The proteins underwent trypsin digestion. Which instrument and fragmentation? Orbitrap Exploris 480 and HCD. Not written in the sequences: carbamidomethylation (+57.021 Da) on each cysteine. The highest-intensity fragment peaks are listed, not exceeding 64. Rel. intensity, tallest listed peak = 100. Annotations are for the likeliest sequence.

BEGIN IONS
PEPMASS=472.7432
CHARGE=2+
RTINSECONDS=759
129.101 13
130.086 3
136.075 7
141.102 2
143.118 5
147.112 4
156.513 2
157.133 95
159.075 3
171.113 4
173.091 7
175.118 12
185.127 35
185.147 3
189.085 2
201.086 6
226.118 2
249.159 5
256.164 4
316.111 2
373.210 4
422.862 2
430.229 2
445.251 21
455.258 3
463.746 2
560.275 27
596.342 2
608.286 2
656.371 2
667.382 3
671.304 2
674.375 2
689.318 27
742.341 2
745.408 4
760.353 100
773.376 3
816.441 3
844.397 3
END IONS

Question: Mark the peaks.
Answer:
- y7, 760.353
- a2, 157.133
- b2, 185.127
- y5, 560.275
- y6, 689.318
- y4, 445.251
- y1, 175.118
- internal-AE-CO, 173.091
- internal-AE, 201.086
- b3, 256.164
- y7-H2O, 742.341
- internal-AED, 316.111

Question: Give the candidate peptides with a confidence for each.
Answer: AIAEDGNVR (very strong, 99%)

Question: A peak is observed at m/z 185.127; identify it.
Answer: At m/z 185.127: b2, corresponding to the first 2 residues (AI), charge 1+.